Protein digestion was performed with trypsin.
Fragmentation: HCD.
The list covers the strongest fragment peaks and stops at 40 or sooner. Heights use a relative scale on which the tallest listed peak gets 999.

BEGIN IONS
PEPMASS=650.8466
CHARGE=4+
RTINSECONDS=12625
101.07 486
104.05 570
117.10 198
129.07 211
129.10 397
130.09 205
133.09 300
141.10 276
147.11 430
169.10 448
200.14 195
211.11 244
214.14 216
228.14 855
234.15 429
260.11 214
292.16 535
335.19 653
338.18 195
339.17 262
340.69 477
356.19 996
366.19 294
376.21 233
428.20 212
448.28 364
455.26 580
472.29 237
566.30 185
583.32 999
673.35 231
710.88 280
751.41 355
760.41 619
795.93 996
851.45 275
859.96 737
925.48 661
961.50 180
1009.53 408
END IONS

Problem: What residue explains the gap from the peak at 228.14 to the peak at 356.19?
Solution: The gap amounts to 128.05; the matching residue is glutamine (Q) at residue mass 128.06.

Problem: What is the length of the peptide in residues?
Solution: 23 residues.

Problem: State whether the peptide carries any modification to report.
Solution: Negative.

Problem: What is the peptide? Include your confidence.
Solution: VQQVQPAMQAVIRTDMDQIITSK [0.99]

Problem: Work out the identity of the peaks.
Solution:
ion	m/z
y1+	147.11
y2+	234.15
y3+	335.19
y4+	448.28
y12++	710.88
y13++	760.41
y14++	795.93
y15++	859.96
y16++	925.48
y18++	1009.53
y18+++	673.35
b2+	228.14
b3+	356.19
b4+	455.26
b5+	583.32
b7+	751.41
y1-H2O+	129.10
y1-NH3+	130.09
y15-NH3++	851.45
b2-NH3+	211.11
b3-H2O+	338.18
b3-NH3+	339.17
b5-NH3+	566.30
a2+	200.14
internal PA-CO	141.10
internal PA	169.10
internal MQ	260.11
internal QPAM	428.20
Q immonium	101.07
M immonium	104.05